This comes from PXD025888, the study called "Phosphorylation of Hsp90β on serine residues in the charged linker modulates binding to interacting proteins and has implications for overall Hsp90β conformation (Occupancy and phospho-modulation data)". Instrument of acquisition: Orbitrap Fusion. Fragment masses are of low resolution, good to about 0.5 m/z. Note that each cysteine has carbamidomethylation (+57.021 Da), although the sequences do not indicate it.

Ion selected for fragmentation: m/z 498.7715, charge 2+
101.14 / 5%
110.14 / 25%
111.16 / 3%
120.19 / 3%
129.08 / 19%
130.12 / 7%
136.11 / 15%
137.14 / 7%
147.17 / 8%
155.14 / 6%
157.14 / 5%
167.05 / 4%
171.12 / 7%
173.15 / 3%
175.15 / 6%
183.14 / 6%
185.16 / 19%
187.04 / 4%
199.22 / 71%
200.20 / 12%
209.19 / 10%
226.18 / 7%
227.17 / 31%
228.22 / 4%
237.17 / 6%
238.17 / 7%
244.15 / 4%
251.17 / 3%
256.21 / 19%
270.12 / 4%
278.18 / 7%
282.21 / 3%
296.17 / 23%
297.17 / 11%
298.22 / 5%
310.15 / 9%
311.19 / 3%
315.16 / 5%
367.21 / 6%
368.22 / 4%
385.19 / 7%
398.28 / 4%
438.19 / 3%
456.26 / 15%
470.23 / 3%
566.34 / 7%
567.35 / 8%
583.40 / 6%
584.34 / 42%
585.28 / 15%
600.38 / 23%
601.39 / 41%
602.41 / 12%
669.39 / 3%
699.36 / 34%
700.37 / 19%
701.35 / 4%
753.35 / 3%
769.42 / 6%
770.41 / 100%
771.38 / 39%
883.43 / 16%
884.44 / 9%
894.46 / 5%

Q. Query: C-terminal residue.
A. That is arginine (R).

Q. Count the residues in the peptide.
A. Its length is 9 residues.

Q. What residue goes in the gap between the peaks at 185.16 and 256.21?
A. Observed difference: 71.05. Matching residue: alanine (A). Residue mass: 71.04.

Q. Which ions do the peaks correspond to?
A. 167.05: y1-H2O | 185.16: y1 | 199.22: a2 | 209.19: b2-H2O | 227.17: b2 | 238.17: y2-H2O | 256.21: y2 | 367.21: y3-H2O | 438.19: y4-H2O | 456.26: y4 | 566.34: y5-H2O | 567.35: y5-NH3 | 584.34: y5 | 585.28: y5 isotope | 699.36: y6 | 700.37: y6 isotope | 753.35: y7-NH3 | 770.41: y7 | 771.38: y7 isotope | 883.43: y8 | 884.44: y8 isotope

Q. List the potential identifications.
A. LLADQAEAR[+10.0083]
Reliability: 99%

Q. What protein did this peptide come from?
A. Large ribosomal subunit protein eL19 (RPL19, P84098), residues 154 to 162.

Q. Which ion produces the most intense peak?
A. You are looking at y7 at m/z 770.41, which corresponds to the last 7 residues (ADQAEAR), charge 1+.

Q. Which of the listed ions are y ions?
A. y1, y2, y4, y5, y6, y7 and y8.